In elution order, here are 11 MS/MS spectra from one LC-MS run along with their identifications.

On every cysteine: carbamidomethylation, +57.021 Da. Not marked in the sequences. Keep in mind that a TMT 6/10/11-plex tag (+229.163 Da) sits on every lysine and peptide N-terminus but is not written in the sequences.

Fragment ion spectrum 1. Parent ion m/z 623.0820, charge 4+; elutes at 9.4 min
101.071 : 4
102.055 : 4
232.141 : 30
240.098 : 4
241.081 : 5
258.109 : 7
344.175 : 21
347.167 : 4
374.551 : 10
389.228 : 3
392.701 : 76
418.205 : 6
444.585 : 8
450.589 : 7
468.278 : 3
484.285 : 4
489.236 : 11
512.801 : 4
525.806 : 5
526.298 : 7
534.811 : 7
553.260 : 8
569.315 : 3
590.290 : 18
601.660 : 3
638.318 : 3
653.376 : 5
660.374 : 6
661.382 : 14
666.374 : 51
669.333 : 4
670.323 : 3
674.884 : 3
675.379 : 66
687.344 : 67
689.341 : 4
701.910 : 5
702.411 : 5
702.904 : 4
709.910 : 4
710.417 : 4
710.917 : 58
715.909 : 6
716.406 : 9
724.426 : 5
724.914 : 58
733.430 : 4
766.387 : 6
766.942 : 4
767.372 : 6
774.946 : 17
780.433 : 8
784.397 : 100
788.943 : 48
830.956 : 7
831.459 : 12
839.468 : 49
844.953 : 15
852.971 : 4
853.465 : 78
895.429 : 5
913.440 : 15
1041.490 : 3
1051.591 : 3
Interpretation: RRPAQETPPSVQEPPTAADGR
Reliability: almost certain, 99%
Formula: C102[13C]4H174N33[15N]O35
Neutral mass: 2488.299 Da
Order not fixed by the main ion series: R1-E6, P9-S10, T16-A17, G20-R21
Annotated peaks:
232.141 → y2
347.167 → y3
418.205 → y4
590.290 → y6
687.344 → y7
344.175 → y7++
784.397 → y8
392.701 → y8++
913.440 → y9
1041.490 → y10
484.285 → b6++
534.811 → b7++
389.228 → b8+++
675.379 → b10++
450.589 → b10+++
724.914 → b11++
788.943 → b12++
526.298 → b12+++
853.465 → b13++
569.315 → b13+++
601.660 → b14+++
669.333 → y7-H2O
670.323 → y7-NH3
766.387 → y8-H2O
767.372 → y8-NH3
895.429 → y9-H2O
1051.591 → b7-NH3
525.806 → b7-H2O++
666.374 → b10-H2O++
715.909 → b11-H2O++
716.406 → b11-NH3++
780.433 → b12-NH3++
844.953 → b13-NH3++
240.098 → internal QE-H2O
258.109 → internal QE
553.260 → internal PPTAAD
638.318 → internal PPSVQE
101.071 → Q immonium
102.055 → E immonium

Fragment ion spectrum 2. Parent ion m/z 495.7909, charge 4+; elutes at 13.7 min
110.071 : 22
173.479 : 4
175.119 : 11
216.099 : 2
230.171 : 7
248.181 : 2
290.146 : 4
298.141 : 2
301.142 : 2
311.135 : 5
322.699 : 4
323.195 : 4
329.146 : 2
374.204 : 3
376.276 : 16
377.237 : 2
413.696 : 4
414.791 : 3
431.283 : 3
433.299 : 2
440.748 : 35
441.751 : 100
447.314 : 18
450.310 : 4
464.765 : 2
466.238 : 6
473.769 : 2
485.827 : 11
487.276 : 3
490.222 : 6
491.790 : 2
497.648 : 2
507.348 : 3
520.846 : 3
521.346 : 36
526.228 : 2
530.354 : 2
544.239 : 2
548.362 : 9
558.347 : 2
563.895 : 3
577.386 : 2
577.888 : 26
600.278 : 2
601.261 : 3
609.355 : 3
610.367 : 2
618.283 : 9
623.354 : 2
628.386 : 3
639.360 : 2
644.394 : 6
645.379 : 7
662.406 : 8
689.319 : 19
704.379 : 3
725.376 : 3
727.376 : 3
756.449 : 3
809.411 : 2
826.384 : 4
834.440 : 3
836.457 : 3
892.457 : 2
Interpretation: KLQAAALHAQAEDR
Reliability: almost certain, 99%
Formula: C80[13C]8H148N24[15N]2O25
Neutral mass: 1979.134 Da
Order not fixed by the main ion series: K1-Q3, A11-E12
Annotated peaks:
175.119 → y1
290.146 → y2
490.222 → y4
618.283 → y5
689.319 → y6
826.384 → y7
413.696 → y7++
414.791 → b3++
450.310 → b4++
485.827 → b5++
521.346 → b6++
577.888 → b7++
431.283 → b8+++
497.648 → b10+++
600.278 → y5-H2O
601.261 → y5-NH3
311.135 → internal QAE-H2O
329.146 → internal QAE
110.071 → H immonium
230.171 → whole tag

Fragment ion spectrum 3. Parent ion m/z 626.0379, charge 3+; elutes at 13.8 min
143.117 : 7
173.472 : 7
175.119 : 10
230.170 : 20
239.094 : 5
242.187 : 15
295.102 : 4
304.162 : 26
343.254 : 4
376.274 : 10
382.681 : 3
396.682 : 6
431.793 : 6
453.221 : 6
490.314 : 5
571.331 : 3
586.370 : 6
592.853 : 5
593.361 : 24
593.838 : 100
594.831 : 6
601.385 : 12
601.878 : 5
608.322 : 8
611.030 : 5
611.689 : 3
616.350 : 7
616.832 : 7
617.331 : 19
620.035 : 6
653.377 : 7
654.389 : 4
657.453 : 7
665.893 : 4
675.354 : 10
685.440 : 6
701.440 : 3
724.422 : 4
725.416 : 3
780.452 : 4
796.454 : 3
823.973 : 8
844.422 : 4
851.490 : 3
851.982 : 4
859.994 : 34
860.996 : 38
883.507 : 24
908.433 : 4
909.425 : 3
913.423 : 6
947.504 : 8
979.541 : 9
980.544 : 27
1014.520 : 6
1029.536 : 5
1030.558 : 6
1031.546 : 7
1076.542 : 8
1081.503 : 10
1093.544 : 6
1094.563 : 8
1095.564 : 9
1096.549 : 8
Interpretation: STQEPLEEKK
Reliability: highly likely, 90%
Formula: C74[13C]12H145N16[15N]3O26
Neutral mass: 1875.092 Da
Order not fixed by the main ion series: T2-Q3, P5-E7, E8-K9
Annotated peaks:
376.274 → y1
431.793 → y3++
601.385 → y6++
665.893 → y7++
780.452 → y9++
675.354 → b4
1014.520 → b7
620.035 → precursor-H2O+++
230.170 → whole tag

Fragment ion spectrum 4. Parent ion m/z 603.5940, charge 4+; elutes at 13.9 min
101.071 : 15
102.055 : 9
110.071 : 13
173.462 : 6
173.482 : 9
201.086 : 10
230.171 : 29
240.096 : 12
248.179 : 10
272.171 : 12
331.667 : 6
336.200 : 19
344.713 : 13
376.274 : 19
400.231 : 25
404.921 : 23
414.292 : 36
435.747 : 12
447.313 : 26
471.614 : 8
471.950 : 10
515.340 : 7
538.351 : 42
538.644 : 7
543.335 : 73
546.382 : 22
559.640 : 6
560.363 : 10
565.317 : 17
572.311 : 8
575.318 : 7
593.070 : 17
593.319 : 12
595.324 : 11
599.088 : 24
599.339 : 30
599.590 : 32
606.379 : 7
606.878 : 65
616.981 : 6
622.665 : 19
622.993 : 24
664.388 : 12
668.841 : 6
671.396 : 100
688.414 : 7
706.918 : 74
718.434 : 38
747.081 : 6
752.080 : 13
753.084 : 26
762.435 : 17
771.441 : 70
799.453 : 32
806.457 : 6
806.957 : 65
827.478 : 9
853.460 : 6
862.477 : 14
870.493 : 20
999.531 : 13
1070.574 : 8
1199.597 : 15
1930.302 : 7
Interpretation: ALEQQAEAEHKGDVAK
Reliability: almost certain, 99%
Formula: C96[13C]12H178N25[15N]3O33
Neutral mass: 2410.347 Da
Order not fixed by the main ion series: A1-L2, G12-D13
Annotated peaks:
376.274 → y1
447.313 → y2
546.382 → y3
718.434 → y5
538.351 → y6++
606.878 → y7++
404.921 → y7+++
706.918 → y9++
471.614 → y9+++
771.441 → y10++
806.957 → y11++
414.292 → b2
543.335 → b3
671.396 → b4
799.453 → b5
870.493 → b6
999.531 → b7
1070.574 → b8
668.841 → b10++
565.317 → b11+++
622.665 → b13+++
762.435 → y10-H2O++
862.477 → y12-NH3++
853.460 → b6-NH3
515.340 → a3
599.088 → precursor-H2O++++
599.339 → precursor-NH3++++
201.086 → internal AE
101.071 → Q immonium
102.055 → E immonium
110.071 → H immonium
230.171 → whole tag
471.950 → y9+++ iso1
599.590 → precursor-NH3++++ iso1

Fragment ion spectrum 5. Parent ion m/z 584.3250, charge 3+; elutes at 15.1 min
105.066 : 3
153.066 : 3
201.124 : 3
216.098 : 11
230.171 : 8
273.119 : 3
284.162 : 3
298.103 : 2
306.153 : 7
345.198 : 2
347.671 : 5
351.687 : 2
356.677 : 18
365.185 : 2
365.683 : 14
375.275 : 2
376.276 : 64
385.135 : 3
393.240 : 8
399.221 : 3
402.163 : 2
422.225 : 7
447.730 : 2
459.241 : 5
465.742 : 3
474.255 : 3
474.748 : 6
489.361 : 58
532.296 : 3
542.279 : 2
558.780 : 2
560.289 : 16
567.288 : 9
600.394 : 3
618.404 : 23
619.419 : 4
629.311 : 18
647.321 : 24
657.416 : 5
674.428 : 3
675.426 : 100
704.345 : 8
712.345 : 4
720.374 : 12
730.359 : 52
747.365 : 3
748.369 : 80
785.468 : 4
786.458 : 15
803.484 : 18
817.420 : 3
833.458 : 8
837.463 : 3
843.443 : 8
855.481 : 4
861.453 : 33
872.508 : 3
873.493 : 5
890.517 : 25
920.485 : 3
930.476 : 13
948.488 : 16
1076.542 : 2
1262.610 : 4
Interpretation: DGGTSTLSQGEIK
Reliability: almost certain, 99%
Formula: C68[13C]8H129N17[15N]2O27
Neutral mass: 1749.953 Da
Order not fixed by the main ion series: none
Annotated peaks:
376.276 → y1
489.361 → y2
618.404 → y3
675.426 → y4
803.484 → y5
890.517 → y6
345.198 → b1
459.241 → b3
560.289 → b4
647.321 → b5
748.369 → b6
861.453 → b7
948.488 → b8
1076.542 → b9
1262.610 → b11
600.394 → y3-H2O
657.416 → y4-H2O
785.468 → y5-H2O
786.458 → y5-NH3
393.240 → y5-H2O++
872.508 → y6-H2O
873.493 → y6-NH3
542.279 → b4-H2O
629.311 → b5-H2O
730.359 → b6-H2O
843.443 → b7-H2O
930.476 → b8-H2O
532.296 → a4
720.374 → a6
833.458 → a7
920.485 → a8
201.124 → internal LS
216.098 → internal SQ
273.119 → internal SQG
402.163 → internal SQGE
230.171 → whole tag

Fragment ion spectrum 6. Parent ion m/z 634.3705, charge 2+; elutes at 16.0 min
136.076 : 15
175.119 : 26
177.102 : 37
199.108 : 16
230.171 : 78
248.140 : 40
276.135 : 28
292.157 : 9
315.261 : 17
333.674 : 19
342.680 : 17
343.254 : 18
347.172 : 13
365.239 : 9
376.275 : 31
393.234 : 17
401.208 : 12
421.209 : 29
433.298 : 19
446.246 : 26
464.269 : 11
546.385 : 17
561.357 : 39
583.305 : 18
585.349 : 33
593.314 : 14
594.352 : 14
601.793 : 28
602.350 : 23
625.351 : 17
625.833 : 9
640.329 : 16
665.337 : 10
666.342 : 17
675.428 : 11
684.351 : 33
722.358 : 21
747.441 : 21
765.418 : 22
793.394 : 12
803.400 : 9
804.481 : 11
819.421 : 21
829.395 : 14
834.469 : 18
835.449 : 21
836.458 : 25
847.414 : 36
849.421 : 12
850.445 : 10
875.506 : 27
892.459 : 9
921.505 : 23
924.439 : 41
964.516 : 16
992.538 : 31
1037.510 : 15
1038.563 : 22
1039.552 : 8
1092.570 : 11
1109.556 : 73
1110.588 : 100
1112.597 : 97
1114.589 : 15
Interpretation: YAEEIGK
Reliability: almost certain, 99%
Formula: C52[13C]8H96N10[15N]2O17
Neutral mass: 1266.726 Da
Order not fixed by the main ion series: none
Annotated peaks:
376.275 → y1
433.298 → y2
546.385 → y3
675.428 → y4
804.481 → y5
875.506 → y6
393.234 → b1
464.269 → b2
593.314 → b3
722.358 → b4
835.449 → b5
892.459 → b6
365.239 → a1
136.076 → Y immonium
230.171 → whole tag

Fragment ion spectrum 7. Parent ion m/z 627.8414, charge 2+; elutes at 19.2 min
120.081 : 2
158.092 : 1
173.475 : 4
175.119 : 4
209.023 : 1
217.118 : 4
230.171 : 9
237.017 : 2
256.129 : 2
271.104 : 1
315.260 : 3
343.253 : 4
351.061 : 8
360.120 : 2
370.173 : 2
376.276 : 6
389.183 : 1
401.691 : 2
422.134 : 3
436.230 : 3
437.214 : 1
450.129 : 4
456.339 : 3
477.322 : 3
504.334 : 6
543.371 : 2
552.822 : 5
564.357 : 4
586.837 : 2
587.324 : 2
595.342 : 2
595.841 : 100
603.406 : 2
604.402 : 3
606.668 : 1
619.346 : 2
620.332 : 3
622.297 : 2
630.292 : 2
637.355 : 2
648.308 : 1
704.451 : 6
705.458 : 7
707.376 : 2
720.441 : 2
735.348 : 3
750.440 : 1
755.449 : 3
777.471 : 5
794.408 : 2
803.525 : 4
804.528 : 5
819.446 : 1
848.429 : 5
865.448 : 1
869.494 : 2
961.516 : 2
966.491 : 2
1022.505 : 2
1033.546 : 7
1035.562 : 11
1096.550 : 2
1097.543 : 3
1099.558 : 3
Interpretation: LISM[Oxidation]ENFR
Reliability: highly likely, 90%
Formula: C52[13C]4H92N13[15N]O16S
Neutral mass: 1253.668 Da
Order not fixed by the main ion series: M4-E5, N6-F7
Annotated peaks:
175.119 → y1
436.230 → y3
343.253 → b1
456.339 → b2
543.371 → b3
819.446 → b5
158.092 → y1-NH3
648.308 → y5-CH4SO
848.429 → y7-CH4SO
755.449 → b5-CH4SO
869.494 → b6-CH4SO
315.260 → a1
595.841 → precursor-CH4SO++
120.081 → F immonium
230.171 → whole tag

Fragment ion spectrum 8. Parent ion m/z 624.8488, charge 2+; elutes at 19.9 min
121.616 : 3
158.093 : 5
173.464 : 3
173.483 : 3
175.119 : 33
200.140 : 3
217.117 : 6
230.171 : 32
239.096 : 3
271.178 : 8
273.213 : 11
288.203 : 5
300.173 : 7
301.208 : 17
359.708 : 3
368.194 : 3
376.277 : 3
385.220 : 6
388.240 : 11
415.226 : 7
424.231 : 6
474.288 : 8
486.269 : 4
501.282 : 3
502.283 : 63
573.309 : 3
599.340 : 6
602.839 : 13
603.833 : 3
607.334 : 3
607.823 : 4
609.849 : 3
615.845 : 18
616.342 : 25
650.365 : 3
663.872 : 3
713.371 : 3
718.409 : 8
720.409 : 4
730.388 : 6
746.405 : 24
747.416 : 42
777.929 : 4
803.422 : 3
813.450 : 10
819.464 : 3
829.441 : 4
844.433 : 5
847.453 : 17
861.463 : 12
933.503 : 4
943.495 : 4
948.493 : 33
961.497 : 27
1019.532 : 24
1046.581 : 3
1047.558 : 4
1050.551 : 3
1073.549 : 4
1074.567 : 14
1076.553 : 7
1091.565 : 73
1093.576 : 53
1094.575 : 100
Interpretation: ASNPFTNLR
Reliability: almost certain, 99%
Formula: C52[13C]4H90N15[15N]O16
Neutral mass: 1247.683 Da
Order not fixed by the main ion series: none
Annotated peaks:
175.119 → y1
288.203 → y2
650.365 → y5
747.416 → y6
861.463 → y7
948.493 → y8
301.208 → b1
388.240 → b2
502.283 → b3
599.340 → b4
746.405 → b5
847.453 → b6
961.497 → b7
158.093 → y1-NH3
271.178 → y2-NH3
385.220 → y3-NH3
486.269 → y4-NH3
730.388 → y6-NH3
844.433 → y7-NH3
829.441 → b6-H2O
273.213 → a1
474.288 → a3
718.409 → a5
933.503 → a7
615.845 → precursor-H2O++
616.342 → precursor-NH3++
573.309 → internal PFTNL
230.171 → whole tag

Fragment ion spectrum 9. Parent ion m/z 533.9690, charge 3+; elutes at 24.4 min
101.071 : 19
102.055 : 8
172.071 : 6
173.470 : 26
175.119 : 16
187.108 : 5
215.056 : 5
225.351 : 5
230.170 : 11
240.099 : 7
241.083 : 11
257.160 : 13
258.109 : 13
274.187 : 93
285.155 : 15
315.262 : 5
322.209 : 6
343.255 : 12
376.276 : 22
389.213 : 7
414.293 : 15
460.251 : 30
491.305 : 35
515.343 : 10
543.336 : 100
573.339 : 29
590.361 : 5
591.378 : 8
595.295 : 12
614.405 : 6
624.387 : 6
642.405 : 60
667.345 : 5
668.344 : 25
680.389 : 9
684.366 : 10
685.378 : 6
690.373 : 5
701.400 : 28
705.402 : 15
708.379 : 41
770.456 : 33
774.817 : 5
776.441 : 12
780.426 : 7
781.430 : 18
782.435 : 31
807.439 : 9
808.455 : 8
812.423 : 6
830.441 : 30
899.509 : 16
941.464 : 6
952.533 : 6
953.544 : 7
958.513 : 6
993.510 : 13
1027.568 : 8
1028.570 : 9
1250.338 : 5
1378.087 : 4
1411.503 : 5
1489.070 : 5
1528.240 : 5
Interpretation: IAEVQEQIADVR
Reliability: almost certain, 99%
Formula: C66[13C]4H119N18[15N]O23
Neutral mass: 1598.885 Da
Order not fixed by the main ion series: none
Annotated peaks:
175.119 → y1
274.187 → y2
389.213 → y3
460.251 → y4
573.339 → y5
701.400 → y6
830.441 → y7
958.513 → y8
343.255 → b1
414.293 → b2
543.336 → b3
642.405 → b4
770.456 → b5
899.509 → b6
1027.568 → b7
257.160 → y2-NH3
684.366 → y6-NH3
812.423 → y7-H2O
941.464 → y8-NH3
624.387 → b4-H2O
315.262 → a1
515.343 → a3
240.099 → internal QE-H2O
258.109 → internal QE
101.071 → Q immonium
102.055 → E immonium
230.170 → whole tag
1028.570 → b7 iso1

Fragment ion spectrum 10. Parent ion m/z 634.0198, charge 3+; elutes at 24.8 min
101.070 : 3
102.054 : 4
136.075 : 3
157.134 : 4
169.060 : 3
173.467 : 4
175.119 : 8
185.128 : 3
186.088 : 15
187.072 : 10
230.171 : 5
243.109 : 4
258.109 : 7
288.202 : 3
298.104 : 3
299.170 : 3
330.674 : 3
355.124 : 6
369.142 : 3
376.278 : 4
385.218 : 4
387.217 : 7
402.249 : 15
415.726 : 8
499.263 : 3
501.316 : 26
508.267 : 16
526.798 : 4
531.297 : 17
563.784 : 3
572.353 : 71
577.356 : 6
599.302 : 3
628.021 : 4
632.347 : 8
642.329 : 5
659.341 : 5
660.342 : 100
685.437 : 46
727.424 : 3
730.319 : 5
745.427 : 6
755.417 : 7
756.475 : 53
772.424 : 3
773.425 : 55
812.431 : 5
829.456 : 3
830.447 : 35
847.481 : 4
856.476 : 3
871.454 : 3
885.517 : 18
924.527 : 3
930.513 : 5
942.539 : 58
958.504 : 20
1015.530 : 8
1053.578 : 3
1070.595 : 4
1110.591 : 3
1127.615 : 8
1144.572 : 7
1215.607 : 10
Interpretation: TAEELGQGEAIAVNLR
Reliability: almost certain, 99%
Formula: C78[13C]4H139N22[15N]O28
Neutral mass: 1899.038 Da
Order not fixed by the main ion series: T1-E3, V13-N14
Annotated peaks:
175.119 → y1
288.202 → y2
501.316 → y4
572.353 → y5
685.437 → y6
756.475 → y7
885.517 → y8
942.539 → y9
1070.595 → y10
1127.615 → y11
531.297 → b3
660.342 → b4
773.425 → b5
830.447 → b6
958.504 → b7
1015.530 → b8
1144.572 → b9
1215.607 → b10
385.218 → y3-NH3
924.527 → y9-H2O
1053.578 → y10-NH3
526.798 → y10-H2O++
1110.591 → y11-NH3
642.329 → b4-H2O
755.417 → b5-H2O
812.431 → b6-H2O
632.347 → a4
745.427 → a5
930.513 → a7
157.134 → internal AI-CO
169.060 → internal GE-H2O
185.128 → internal AI
186.088 → internal GQ
187.072 → internal GE
243.109 → internal GQG
258.109 → internal GEA
299.170 → internal LGQ
101.070 → Q immonium
102.054 → E immonium
230.171 → whole tag

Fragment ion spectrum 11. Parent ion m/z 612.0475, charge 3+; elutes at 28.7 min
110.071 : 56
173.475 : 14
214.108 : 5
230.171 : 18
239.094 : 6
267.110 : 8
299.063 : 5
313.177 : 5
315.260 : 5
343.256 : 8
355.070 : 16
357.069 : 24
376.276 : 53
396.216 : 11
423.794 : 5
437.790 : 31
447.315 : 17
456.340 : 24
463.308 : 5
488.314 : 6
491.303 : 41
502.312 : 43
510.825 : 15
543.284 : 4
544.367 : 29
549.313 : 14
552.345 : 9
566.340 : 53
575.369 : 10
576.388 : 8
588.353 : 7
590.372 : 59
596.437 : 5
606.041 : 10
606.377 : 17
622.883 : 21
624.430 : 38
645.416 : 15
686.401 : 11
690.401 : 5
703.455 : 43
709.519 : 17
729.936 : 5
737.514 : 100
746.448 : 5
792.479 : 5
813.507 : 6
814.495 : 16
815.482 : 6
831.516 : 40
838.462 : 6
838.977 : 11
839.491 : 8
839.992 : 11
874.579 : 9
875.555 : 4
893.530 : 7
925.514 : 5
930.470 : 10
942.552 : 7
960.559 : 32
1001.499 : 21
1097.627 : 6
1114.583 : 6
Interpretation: ILPALHEQLVDK
Reliability: almost certain, 99%
Formula: C79[13C]8H146N18[15N]2O22
Neutral mass: 1833.121 Da
Order not fixed by the main ion series: P3-A4
Annotated peaks:
376.276 → y1
491.303 → y2
590.372 → y3
703.455 → y4
831.516 → y5
960.559 → y6
1097.627 → y7
549.313 → y7++
746.448 → y11++
343.256 → b1
456.340 → b2
624.430 → b4
737.514 → b5
874.579 → b6
437.790 → b6++
502.312 → b7++
566.340 → b8++
622.883 → b9++
729.936 → b11++
813.507 → y5-H2O
814.495 → y5-NH3
942.552 → y6-H2O
315.260 → a1
596.437 → a4
709.519 → a5
606.041 → precursor-H2O+++
606.377 → precursor-NH3+++
267.110 → internal HE
110.071 → H immonium
230.171 → whole tag

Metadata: Species of origin: Chlamydomonas reinhardtii. Sample conditions: material: extracellular vesicles from culture medium. Digestion was done with trypsin. Instrument: Orbitrap Fusion; fragmentation: HCD.